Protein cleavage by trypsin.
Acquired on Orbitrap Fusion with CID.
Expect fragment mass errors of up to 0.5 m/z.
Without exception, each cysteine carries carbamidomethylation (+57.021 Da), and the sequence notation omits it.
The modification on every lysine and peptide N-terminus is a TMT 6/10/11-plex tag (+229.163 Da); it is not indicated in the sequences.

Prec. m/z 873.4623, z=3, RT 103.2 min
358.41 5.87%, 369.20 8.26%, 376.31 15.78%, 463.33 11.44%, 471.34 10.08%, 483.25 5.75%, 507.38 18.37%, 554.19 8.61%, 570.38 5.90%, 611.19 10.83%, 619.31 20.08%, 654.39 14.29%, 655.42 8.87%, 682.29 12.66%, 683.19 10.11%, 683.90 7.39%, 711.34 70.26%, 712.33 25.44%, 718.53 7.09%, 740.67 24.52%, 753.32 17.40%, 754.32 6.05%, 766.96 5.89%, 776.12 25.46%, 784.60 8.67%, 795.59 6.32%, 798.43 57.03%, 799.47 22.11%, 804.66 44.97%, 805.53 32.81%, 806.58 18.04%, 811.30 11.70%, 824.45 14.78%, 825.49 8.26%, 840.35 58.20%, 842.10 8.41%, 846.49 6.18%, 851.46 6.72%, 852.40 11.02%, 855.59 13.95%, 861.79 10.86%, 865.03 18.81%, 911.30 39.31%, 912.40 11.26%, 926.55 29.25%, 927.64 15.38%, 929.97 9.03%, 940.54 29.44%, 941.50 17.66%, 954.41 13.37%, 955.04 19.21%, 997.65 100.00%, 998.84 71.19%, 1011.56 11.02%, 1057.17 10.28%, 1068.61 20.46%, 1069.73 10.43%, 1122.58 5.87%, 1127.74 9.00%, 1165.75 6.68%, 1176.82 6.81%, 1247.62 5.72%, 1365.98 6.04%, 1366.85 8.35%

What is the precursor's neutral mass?
Using (m/z − 1.00728) × 3, the mass is 2617.365 Da.

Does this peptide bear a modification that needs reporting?
Yes, it carries oxidation on M22.

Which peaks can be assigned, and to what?
376.31,y1
471.34,b2
507.38,y2
570.38,y10++
654.39,y3
711.34,y4
712.33,y4 M+1
718.53,y14-H2O++
740.67,b14++
766.96,b15-H2O++
776.12,b15++
784.60,b5
795.59,b16-H2O++
798.43,y5
799.47,y5 M+1
804.66,b16++
811.30,y16++
840.35,b17++
851.46,y6-H2O
855.59,b6
911.30,b19++
926.55,b7
927.64,b7 M+1
940.54,y7
941.50,y7 M+1
954.41,b20++
997.65,b8
998.84,b8 M+1
1011.56,y8
1068.61,y9
1069.73,y9 M+1
1165.75,b10
1365.98,b12

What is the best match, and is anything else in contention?
QLALEAAAPAAEGGAGAAASGM[Oxidation]MK (fairly confident, 90%); or QLALEAAAPAAEGGAGAAASGMM[Oxidation]K (doubtful, 10%)
These differ only in where the modification sits.